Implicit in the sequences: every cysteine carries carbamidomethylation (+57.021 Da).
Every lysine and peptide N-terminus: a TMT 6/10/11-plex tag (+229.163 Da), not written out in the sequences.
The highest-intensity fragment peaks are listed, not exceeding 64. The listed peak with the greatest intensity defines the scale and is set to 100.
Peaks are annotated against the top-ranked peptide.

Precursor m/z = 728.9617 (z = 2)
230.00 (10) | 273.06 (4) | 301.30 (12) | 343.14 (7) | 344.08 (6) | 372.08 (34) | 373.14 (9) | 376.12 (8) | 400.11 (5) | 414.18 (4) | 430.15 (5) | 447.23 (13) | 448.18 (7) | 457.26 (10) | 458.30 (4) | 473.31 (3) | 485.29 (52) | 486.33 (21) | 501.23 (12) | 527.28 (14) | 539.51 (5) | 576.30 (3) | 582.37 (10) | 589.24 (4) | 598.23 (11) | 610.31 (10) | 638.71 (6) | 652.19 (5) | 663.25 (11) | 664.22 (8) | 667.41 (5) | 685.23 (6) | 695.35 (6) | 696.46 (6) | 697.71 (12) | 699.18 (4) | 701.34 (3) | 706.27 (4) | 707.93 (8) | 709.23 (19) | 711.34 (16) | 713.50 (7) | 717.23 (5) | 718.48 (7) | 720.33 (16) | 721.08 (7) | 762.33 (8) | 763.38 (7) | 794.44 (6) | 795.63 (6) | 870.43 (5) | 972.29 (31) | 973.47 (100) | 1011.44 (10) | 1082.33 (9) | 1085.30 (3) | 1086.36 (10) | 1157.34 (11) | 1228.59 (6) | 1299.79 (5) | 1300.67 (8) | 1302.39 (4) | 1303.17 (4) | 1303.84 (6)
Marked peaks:
376.12 → y1
447.23 → y2
576.30 → y3
663.25 → y4
762.33 → y5
972.29 → y7
301.30 → b1
372.08 → b2
485.29 → b3
582.37 → b4
695.35 → b5
794.44 → b6
430.15 → y2-NH3
273.06 → a1
457.26 → a3
667.41 → a5
373.14 → b2 isotope
486.33 → b3 isotope
Leading candidate: AALPIVSEAK, firm
Elemental formula: C61[13C]8H119N13[15N]2O18
Theoretical neutral mass: 1455.9067 Da
Precursor mass error: +1.5 ppm
Explained intensity: 36%
Cleavages seen: 9 of 9
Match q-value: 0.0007
Measured neutral mass: 1455.909 Da
Specificity: one end was not made by the enzyme
Stretches of unproven order: none

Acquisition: The sample under study is from Mus musculus. The sample: material: jejunal tissue. Digested with trypsin. Fragment spectra were generated by CID and measured on Orbitrap Fusion Lumos. Fragment masses are of low resolution, good to about 0.5 m/z.